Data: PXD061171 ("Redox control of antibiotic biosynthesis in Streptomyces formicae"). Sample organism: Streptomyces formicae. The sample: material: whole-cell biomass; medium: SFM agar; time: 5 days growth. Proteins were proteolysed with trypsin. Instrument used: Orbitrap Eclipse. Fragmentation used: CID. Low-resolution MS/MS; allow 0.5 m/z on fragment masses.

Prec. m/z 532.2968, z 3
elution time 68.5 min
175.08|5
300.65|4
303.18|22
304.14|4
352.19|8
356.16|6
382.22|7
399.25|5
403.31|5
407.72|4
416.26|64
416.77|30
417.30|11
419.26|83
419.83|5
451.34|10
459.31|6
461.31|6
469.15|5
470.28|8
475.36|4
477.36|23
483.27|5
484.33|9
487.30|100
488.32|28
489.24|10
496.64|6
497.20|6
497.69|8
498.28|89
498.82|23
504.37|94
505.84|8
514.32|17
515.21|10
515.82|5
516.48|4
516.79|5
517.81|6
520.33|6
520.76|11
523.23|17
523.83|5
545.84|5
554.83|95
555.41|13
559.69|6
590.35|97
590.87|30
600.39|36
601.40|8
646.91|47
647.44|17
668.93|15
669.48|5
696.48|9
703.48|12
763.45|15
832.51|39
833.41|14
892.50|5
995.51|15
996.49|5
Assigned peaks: y1 at 175.08; y2 at 303.18; y3 at 416.26; y4 at 487.30; y5 at 600.39; y5(2+) at 300.65; y6 at 763.45; y6(2+) at 382.22; y7 at 892.50; b2 at 477.36; b4 at 703.48; b5 at 832.51; b5(2+) at 416.77; b6 at 995.51; b6(2+) at 498.28; b7(2+) at 554.83; b8(2+) at 590.35; b9(2+) at 646.91; y3-17 at 399.25; y4-17 at 470.28; b2-18 at 459.31; b5-18(2+) at 407.72; b7-18(2+) at 545.84; y4 M+1 at 488.32; b5 M+1 at 833.41; b6 M+1 at 996.49
Best candidate: [+304.2071]-ATPEEYLAIQR
How sure: 0.99
PTMs: a TMTpro tag on the N-terminus | Calculated monoisotopic mass: 1593.8687 Da | Intensity explained: 61% | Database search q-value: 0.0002 | Protein: Cytochrome bc1 complex cytochrome b subunit (KY5_6982, A0A291QJK3) | Organism: Streptomyces formicae | Residues the ladder does not order: A1-T2, P3-E4